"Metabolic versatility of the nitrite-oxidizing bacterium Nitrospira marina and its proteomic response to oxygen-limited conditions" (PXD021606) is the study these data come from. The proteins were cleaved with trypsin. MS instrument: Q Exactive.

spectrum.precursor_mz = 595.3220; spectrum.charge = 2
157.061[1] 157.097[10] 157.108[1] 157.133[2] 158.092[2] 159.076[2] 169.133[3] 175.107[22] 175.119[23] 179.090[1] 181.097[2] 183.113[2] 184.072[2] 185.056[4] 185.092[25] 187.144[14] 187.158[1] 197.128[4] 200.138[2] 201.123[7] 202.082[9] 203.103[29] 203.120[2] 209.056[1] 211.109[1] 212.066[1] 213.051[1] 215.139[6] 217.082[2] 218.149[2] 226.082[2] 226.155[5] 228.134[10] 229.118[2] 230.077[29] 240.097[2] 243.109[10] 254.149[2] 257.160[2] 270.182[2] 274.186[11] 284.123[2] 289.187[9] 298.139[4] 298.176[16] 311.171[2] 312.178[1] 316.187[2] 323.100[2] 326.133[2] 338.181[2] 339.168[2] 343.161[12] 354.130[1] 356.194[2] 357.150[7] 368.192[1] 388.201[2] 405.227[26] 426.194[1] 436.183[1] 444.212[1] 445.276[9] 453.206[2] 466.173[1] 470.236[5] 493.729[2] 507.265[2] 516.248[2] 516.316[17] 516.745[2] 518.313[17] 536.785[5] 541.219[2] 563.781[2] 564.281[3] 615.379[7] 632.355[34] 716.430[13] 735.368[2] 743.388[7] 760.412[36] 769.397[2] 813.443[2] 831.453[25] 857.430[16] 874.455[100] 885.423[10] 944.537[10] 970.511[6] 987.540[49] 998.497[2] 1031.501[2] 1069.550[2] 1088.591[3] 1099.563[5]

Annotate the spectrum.
157.108 is y(1)-H2O | 158.092 is y(1)-NH3 | 175.107 is a(2) | 175.119 is y(1) | 185.092 is b(2)-H2O | 187.144 is int(TI-CO) | 197.128 is int(TI-H2O) | 200.138 is int(IN-CO) | 203.103 is b(2) | 215.139 is int(TI) | 228.134 is int(IN) | 243.109 is int(NQ) | 298.176 is b(3)-H2O | 316.187 is b(3) | 356.194 is int(INQ) | 357.150 is int(NQN) | 470.236 is int(INQN) | 518.313 is y(4) | 632.355 is y(5) | 743.388 is y(6)-NH3 | 760.412 is y(6) | 857.430 is y(7)-NH3 | 874.455 is y(7) | 970.511 is y(8)-NH3 | 987.540 is y(8) | 998.497 is b(9)-NH3 | 1088.591 is y(9)

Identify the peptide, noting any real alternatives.
TTINQNMVIR (95%)

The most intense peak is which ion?
m/z 874.455 is assigned as y(7), that is, the last 7 residues (NQNMVIR), charge 1+.